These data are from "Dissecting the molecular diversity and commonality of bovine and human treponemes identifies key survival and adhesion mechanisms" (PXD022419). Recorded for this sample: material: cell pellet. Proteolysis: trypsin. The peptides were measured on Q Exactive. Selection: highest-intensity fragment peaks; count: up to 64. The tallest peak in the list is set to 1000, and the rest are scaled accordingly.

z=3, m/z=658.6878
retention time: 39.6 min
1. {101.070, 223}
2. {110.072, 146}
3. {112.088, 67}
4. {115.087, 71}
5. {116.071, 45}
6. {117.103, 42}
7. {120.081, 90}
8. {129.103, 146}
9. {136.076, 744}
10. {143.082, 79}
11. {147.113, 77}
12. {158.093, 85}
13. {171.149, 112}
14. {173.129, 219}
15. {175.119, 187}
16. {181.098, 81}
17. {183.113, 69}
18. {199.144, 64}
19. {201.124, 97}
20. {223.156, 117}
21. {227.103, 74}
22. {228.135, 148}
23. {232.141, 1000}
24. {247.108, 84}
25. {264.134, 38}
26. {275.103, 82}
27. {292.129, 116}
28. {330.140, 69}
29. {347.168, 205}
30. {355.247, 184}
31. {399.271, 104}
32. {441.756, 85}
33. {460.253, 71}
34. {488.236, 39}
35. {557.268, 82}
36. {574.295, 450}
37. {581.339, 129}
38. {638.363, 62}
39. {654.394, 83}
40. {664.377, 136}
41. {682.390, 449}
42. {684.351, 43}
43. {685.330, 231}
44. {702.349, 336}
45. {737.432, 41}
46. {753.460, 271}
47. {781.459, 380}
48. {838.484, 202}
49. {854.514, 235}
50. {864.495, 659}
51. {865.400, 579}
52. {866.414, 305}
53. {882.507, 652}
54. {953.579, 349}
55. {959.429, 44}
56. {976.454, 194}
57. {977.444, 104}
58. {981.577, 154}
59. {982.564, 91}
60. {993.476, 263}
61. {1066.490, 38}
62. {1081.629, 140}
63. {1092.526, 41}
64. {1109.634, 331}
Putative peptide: VVRPETVTVQYQNIDGR
Confidence: 0.99
Alternatives: none in contention
Modifications: none
Precursor error: +4.3 ppm
Matched intensity: 76%
Source protein: Peptide deformylase (def, A0A0B7H2C4)
Protein positions: 96-112
Precursor neutral mass: 1973.042 Da
Residues the ladder does not order: P4-E5
Peak annotations:
1. {101.070, 223} immonium Q
2. {110.072, 146} n/a
3. {112.088, 67} immonium R-NH3
4. {115.087, 71} n/a
5. {116.071, 45} n/a
6. {117.103, 42} n/a
7. {120.081, 90} n/a
8. {129.103, 146} n/a
9. {136.076, 744} immonium Y
10. {143.082, 79} n/a
11. {147.113, 77} n/a
12. {158.093, 85} y_1-NH3
13. {171.149, 112} a_2
14. {173.129, 219} TV-CO internal
15. {175.119, 187} y_1
16. {181.098, 81} n/a
17. {183.113, 69} TV-H2O internal
18. {199.144, 64} b_2
19. {201.124, 97} TV internal
20. {223.156, 117} n/a
21. {227.103, 74} PE internal
22. {228.135, 148} VQ internal
23. {232.141, 1000} y_2
24. {247.108, 84} n/a
25. {264.134, 38} QY-CO internal
26. {275.103, 82} n/a
27. {292.129, 116} QY internal
28. {330.140, 69} y_3-NH3
29. {347.168, 205} y_3
30. {355.247, 184} b_3
31. {399.271, 104} n/a
32. {441.756, 85} b_8++
33. {460.253, 71} y_4
34. {488.236, 39} y_8-H2O++
35. {557.268, 82} y_5-NH3
36. {574.295, 450} y_5
37. {581.339, 129} b_5
38. {638.363, 62} n/a
39. {654.394, 83} a_6
40. {664.377, 136} b_6-H2O
41. {682.390, 449} b_6
42. {684.351, 43} n/a
43. {685.330, 231} y_6-NH3
44. {702.349, 336} y_6
45. {737.432, 41} n/a
46. {753.460, 271} a_7
47. {781.459, 380} b_7
48. {838.484, 202} n/a
49. {854.514, 235} a_8
50. {864.495, 659} b_8-H2O
51. {865.400, 579} n/a
52. {866.414, 305} n/a
53. {882.507, 652} b_8
54. {953.579, 349} a_9
55. {959.429, 44} n/a
56. {976.454, 194} y_8-NH3
57. {977.444, 104} n/a
58. {981.577, 154} b_9
59. {982.564, 91} n/a
60. {993.476, 263} y_8
61. {1066.490, 38} n/a
62. {1081.629, 140} n/a
63. {1092.526, 41} n/a
64. {1109.634, 331} b_10